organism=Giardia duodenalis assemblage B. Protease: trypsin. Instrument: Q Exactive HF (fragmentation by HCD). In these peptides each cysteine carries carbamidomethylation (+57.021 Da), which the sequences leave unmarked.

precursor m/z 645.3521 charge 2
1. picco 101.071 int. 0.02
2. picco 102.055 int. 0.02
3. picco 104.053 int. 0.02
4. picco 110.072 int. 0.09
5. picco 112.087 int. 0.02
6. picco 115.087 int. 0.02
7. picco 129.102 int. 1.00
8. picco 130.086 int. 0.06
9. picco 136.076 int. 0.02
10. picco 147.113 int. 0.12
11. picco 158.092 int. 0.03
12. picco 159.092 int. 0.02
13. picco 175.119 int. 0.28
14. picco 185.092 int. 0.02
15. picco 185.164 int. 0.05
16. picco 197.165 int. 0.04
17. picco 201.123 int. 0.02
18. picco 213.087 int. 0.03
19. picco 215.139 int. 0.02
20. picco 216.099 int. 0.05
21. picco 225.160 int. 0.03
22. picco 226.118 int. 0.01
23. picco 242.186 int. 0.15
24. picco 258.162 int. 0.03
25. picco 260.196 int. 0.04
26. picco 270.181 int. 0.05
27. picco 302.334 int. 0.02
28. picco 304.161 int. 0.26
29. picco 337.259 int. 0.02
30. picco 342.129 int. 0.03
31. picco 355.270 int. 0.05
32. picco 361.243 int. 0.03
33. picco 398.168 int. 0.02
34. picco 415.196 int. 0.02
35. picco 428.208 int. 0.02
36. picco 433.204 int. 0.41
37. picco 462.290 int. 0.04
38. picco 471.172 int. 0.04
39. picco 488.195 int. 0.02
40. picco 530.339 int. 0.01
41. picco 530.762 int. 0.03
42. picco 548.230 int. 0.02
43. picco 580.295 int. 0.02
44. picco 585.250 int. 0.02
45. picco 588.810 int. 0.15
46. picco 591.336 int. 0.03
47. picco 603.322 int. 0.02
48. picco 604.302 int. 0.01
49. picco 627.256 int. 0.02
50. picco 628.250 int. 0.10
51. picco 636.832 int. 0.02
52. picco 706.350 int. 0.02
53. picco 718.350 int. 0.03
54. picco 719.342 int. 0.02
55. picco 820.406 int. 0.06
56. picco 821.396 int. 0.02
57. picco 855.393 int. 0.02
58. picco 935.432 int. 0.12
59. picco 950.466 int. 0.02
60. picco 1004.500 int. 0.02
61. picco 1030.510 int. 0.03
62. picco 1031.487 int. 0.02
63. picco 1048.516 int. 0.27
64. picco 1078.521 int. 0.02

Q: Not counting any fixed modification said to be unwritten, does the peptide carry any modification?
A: The answer is no.

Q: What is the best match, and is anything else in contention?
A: LKLDNDETTLK (99%)

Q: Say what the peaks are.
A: 102.055 -> imm E; 129.102 -> y1-H2O; 130.086 -> y1-NH3; 147.113 -> y1; 225.160 -> b2-NH3; 242.186 -> b2; 260.196 -> y2; 337.259 -> b3-H2O; 355.270 -> b3; 361.243 -> y3; 462.290 -> y4; 580.295 -> y10-NH3 2+; 588.810 -> y10 2+; 591.336 -> y5; 636.832 -> precursor-NH3 2+; 820.406 -> y7; 935.432 -> y8; 1030.510 -> b9; 1031.487 -> y9-NH3; 1048.516 -> y9

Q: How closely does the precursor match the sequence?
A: Calc. m/z 645.3510, error +1.7 ppm.

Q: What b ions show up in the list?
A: b2, b3 and b9.

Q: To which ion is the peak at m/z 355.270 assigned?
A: The peak at m/z 355.270 belongs to b3, i.e. the first 3 residues (LKL), charge 1+.